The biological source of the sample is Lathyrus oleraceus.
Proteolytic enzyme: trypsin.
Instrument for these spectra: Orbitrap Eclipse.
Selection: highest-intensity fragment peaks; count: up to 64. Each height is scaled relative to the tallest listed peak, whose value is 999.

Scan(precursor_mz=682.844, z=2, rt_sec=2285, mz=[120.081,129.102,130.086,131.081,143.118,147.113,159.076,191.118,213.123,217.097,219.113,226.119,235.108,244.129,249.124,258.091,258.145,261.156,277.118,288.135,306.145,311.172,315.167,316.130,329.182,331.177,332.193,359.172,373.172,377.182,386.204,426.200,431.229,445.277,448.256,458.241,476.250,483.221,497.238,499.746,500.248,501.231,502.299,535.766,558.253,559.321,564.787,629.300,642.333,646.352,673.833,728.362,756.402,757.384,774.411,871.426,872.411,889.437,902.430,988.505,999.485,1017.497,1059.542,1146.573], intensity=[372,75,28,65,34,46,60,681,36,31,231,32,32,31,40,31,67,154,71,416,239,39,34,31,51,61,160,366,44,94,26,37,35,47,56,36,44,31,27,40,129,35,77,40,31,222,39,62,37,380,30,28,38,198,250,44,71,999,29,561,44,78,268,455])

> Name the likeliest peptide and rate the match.
AFSAVDQSGGLANK - 99%

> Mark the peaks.
imm F = 120.081; y1-H2O = 129.102; y1-NH3 = 130.086; int(SA-CO) = 131.081; y1 = 147.113; int(SA) = 159.076; a2 = 191.118; int(FS-H2O) = 217.097; b2 = 219.113; int(FS) = 235.108; y2-NH3 = 244.129; int(SAV) = 258.145; y2 = 261.156; b3-H2O = 288.135; b3 = 306.145; y3-NH3 = 315.167; y3 = 332.193; b4-H2O = 359.172; int(SAVD) = 373.172; b4 = 377.182; y4 = 445.277; a5 = 448.256; b5-H2O = 458.241; b5 = 476.250; y5 = 502.299; y6 = 559.321; y12-H2O++ = 564.787; y7 = 646.352; precursor-H2O++ = 673.833; y8-H2O = 756.402; y8-NH3 = 757.384; y8 = 774.411; y9-H2O = 871.426; y9-NH3 = 872.411; y9 = 889.437; y10 = 988.505; y11 = 1059.542; y12 = 1146.573

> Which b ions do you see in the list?
b2, b3, b4 and b5.

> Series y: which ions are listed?
y1, y2, y3, y4, y5, y6, y7, y8, y9, y10, y11 and y12.

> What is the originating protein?
Rhodanese domain-containing protein (KIW84_052980, A0A9D4WRC5, Pisum sativum), residues 195 to 208.